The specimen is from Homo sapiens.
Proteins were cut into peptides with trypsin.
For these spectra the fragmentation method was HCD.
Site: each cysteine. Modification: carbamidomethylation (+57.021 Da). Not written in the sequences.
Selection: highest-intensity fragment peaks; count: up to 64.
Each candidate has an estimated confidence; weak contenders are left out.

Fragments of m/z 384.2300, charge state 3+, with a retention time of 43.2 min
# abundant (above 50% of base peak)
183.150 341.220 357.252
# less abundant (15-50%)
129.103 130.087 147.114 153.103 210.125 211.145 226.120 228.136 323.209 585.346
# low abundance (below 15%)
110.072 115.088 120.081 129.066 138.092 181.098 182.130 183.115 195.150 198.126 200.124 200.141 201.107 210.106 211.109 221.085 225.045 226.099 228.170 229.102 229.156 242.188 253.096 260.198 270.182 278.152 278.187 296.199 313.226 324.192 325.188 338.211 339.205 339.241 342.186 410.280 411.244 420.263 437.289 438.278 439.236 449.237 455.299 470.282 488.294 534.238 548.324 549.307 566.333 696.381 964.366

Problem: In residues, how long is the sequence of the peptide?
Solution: 10 residues in total.

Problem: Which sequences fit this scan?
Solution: QVLPQPMPIK, secure

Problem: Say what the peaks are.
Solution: 129.10 [y1-H2O]; 130.09 [y1-NH3]; 147.11 [y1]; 183.15 [int. LP-CO]; 198.13 [int. PQ-CO]; 200.14 [a2]; 201.11 [int. PM-CO]; 210.13 [b2-H2O]; 211.11 [b2-NH3]; 211.15 [int. LP]; 226.12 [int. PQ]; 228.14 [b2]; 229.10 [int. PM]; 242.19 [y2-H2O]; 260.20 [y2]; 313.23 [a3]; 323.21 [b3-H2O]; 324.19 [b3-NH3]; 339.21 [int. LPQ]; 339.24 [y3-H2O]; 341.22 [b3]; 342.19 [int. MPI]; 357.25 [y3]; 410.28 [a4]; 420.26 [b4-H2O]; 438.28 [b4]; 439.24 [int. PMPI]; 470.28 [y4-H2O]; 488.29 [y4]; 548.32 [b5-H2O]; 549.31 [b5-NH3]; 566.33 [b5]; 585.35 [y5]; 696.38 [y6-NH3]

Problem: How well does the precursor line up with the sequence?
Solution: The calculated m/z is 384.2266, so the error is +8.8 ppm.

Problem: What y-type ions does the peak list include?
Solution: y1, y2, y3, y4 and y5.

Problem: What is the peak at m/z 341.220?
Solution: m/z: 341.220 | Ion: b3 | Description: the first 3 residues (QVL), charge 1+